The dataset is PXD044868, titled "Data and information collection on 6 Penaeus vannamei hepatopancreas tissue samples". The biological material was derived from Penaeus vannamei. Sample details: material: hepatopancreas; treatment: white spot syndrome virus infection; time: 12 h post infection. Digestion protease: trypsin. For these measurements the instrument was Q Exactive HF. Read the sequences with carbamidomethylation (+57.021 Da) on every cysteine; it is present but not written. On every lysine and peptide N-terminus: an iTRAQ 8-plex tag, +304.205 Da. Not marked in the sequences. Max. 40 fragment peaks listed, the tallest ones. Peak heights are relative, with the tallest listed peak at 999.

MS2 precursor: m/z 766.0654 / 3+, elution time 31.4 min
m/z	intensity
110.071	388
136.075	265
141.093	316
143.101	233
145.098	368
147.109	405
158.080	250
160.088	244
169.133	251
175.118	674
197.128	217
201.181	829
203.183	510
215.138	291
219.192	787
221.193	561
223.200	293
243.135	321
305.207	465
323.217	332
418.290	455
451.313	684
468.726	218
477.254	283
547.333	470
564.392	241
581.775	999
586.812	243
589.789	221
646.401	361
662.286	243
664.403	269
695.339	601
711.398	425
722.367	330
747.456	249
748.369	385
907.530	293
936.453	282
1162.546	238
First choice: RCGEEPEINPVMEK
Estimated probability: 90%
Mods: only the fixed ones
Mass error: -3.0 ppm
Matched intensity: 24%
Backbone bonds with an ion: 5 of 13
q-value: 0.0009
Protein's organism: Penaeus vannamei
Stretches of unproven order: R1-E5, P6-E7, I8-N9, P10-V11, M12-E13
Matched peaks:
110.071	388	none
136.075	265	none
141.093	316	none
143.101	233	none
145.098	368	none
147.109	405	none
158.080	250	none
160.088	244	none
169.133	251	none
175.118	674	none
197.128	217	none
201.181	829	none
203.183	510	none
215.138	291	none
219.192	787	none
221.193	561	none
223.200	293	none
243.135	321	none
305.207	465	none
323.217	332	none
418.290	455	none
451.313	684	y1+
468.726	218	b5++
477.254	283	none
547.333	470	none
564.392	241	none
581.775	999	b7++
586.812	243	none
589.789	221	none
646.401	361	none
662.286	243	none
664.403	269	none
695.339	601	b9++
711.398	425	y3+
722.367	330	none
747.456	249	none
748.369	385	none
907.530	293	y5+
936.453	282	b5+
1162.546	238	b7+